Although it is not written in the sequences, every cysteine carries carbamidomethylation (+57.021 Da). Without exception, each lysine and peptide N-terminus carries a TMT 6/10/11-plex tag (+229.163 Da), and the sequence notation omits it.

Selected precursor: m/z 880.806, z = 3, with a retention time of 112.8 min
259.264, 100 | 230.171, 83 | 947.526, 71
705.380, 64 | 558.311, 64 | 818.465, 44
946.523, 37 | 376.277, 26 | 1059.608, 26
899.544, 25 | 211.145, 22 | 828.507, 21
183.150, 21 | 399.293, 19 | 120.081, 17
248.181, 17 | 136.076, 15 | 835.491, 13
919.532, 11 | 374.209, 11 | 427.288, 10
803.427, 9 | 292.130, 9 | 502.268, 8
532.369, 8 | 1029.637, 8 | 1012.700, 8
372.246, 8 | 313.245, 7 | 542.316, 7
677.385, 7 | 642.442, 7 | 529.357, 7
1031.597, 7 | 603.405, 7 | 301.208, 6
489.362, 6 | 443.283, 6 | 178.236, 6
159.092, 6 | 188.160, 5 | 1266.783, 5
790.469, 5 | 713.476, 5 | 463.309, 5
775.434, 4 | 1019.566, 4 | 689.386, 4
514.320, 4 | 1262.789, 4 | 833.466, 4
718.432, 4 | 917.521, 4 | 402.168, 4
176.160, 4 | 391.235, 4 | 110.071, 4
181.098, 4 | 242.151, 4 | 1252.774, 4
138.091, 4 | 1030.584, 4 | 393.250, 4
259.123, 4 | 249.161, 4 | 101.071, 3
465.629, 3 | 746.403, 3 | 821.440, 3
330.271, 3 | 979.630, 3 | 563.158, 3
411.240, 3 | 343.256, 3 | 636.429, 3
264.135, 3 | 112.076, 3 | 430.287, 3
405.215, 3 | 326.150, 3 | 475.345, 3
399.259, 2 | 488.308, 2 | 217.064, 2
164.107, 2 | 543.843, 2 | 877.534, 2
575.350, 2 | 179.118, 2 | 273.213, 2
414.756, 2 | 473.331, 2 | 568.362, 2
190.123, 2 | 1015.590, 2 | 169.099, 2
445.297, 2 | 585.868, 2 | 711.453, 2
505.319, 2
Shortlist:
* LSVIADAMTTGFWSVDNAGVK, 90%
PTMs: only the fixed ones | Calculated mass: 2639.4035 Da | Matched intensity: 22% | Bond coverage: 12 of 20 | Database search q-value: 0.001 | Protein match: Uncharacterized zinc-type alcohol dehydrogenase-like protein AdhB (adhB, O06012) | Residues: 157-177 | Organism: Bacillus subtilis | Neutral mass: 2639.396 Da | Residues the ladder does not order: T9-N17
Peak annotations: [(376.277, "y1"), (475.345, "y2"), (532.369, "y3"), (603.405, "y4"), (343.256, "b1"), (430.287, "b2"), (529.357, "b3"), (642.442, "b4"), (713.476, "b5"), (828.507, "b6"), (899.544, "b7"), (1030.584, "b8"), (746.403, "y12-18^2"), (120.081, "imm(F)"), (159.092, "imm(W)"), (230.171, "tag ion")]

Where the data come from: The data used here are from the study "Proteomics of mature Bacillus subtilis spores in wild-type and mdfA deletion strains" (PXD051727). The analysed material came from Bacillus subtilis PY79. Sample details: strain: PY79; material: mature spores; extract: high pH reversed-phase peptide fraction; fraction: 7. Digestion was done with trypsin. Which instrument? Orbitrap Fusion.